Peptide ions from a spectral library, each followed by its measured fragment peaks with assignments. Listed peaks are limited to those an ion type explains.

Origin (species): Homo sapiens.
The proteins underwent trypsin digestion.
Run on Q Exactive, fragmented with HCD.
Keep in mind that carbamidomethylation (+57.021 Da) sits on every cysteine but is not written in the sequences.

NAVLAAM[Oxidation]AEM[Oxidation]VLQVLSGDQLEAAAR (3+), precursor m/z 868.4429
  1017.489 -> I=1.00 <y10>
  285.154 -> I=0.84 <b3>
  930.454 -> I=0.82 <y9>
  1130.574 -> I=0.81 <y11>
  186.086 -> I=0.36 <b2>
  1133.517 -> I=0.32 <b11>
  1229.622 -> I=0.31 <y12>
  388.229 -> I=0.28 <y4>
  158.091 -> I=0.28 <a2>
  1034.446 -> I=0.21 <b10>
  758.408 -> I=0.20 <y7>
  398.238 -> I=0.19 <b4>
  1357.693 -> I=0.19 <y13>
  242.149 -> I=0.19 <int(LQ)>
  175.118 -> I=0.18 <y1>
  246.155 -> I=0.15 <y2>
  101.071 -> I=0.15 <Q immonium>
  540.312 -> I=0.12 <b6>
  213.158 -> I=0.12 <int(VL)>
  341.218 -> I=0.12 <int(VLQ)>
  630.352 -> I=0.11 <y6>
  517.272 -> I=0.11 <y5>
  185.164 -> I=0.09 <int(VL-CO)>
  268.126 -> I=0.08 <b3-NH3>
Match probability: 0.99

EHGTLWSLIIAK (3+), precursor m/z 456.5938
  159.091 -> I=1.00 <W immonium>
  218.149 -> I=0.47 <y2>
  644.431 -> I=0.25 <y6>
  147.112 -> I=0.24 <y1>
  129.102 -> I=0.22 <y1-H2O>
  407.165 -> I=0.22 <b4-H2O>
  331.232 -> I=0.21 <y3>
  249.097 -> I=0.18 <b2-H2O>
  444.317 -> I=0.18 <y4>
  267.107 -> I=0.18 <b2>
  201.123 -> I=0.17 <y2-NH3>
  425.178 -> I=0.16 <b4>
  227.174 -> I=0.16 <int(LI)>
  314.206 -> I=0.15 <y3-NH3>
  538.259 -> I=0.13 <b5>
  130.086 -> I=0.12 <y1-NH3>
  199.180 -> I=0.12 <int(LI-CO)>
  324.128 -> I=0.11 <b3>
  520.250 -> I=0.11 <b5-H2O>
  110.071 -> I=0.09 <H immonium>
  557.401 -> I=0.07 <y5>
  427.290 -> I=0.06 <y4-NH3>
  306.115 -> I=0.06 <b3-H2O>
  200.139 -> I=0.05 <y2-H2O>
  195.086 -> I=0.05 <int(HG)>
  159.078 -> I=0.05 <int(GT)>
  793.356 -> I=0.05 <b7-H2O>
  510.262 -> I=0.04 <b9-H2O 2+>
  811.368 -> I=0.04 <b7>
  185.127 -> I=0.03 <int(IA)>
  626.426 -> I=0.03 <y6-H2O>
  298.210 -> I=0.03 <int(IIA)>
  157.134 -> I=0.03 <int(IA-CO)>
  340.258 -> I=0.03 <int(LII)>
Match probability: 0.99

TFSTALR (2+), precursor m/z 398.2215
  221.127 -> I=1.00 <a2>
  547.319 -> I=0.58 <y5>
  120.081 -> I=0.54 <F immonium>
  175.118 -> I=0.26 <y1>
  460.284 -> I=0.11 <y4>
  694.381 -> I=0.09 <y6>
  249.123 -> I=0.08 <b2>
  271.175 -> I=0.07 <y2-NH3>
  158.092 -> I=0.07 <y1-NH3>
  342.213 -> I=0.06 <y3-NH3>
  185.127 -> I=0.06 <int(AL)>
  359.239 -> I=0.06 <y3>
  112.087 -> I=0.06 <R-NH3 immonium>
  242.113 -> I=0.05 <int(STA-H2O)>
  260.125 -> I=0.04 <int(STA)>
Match probability: 0.99

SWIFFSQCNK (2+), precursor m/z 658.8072
  274.118 -> I=1.00 <b2>
  246.123 -> I=0.78 <a2>
  120.081 -> I=0.44 <F immonium>
  930.409 -> I=0.42 <y7>
  129.102 -> I=0.24 <y1-H2O>
  1043.494 -> I=0.23 <y8>
  783.342 -> I=0.22 <y6>
  636.278 -> I=0.19 <y5>
  159.091 -> I=0.18 <W immonium>
  261.157 -> I=0.17 <y2>
  101.071 -> I=0.14 <Q immonium>
  421.183 -> I=0.12 <y3>
  532.218 -> I=0.10 <y4-NH3>
  147.112 -> I=0.09 <y1>
Match probability: 0.99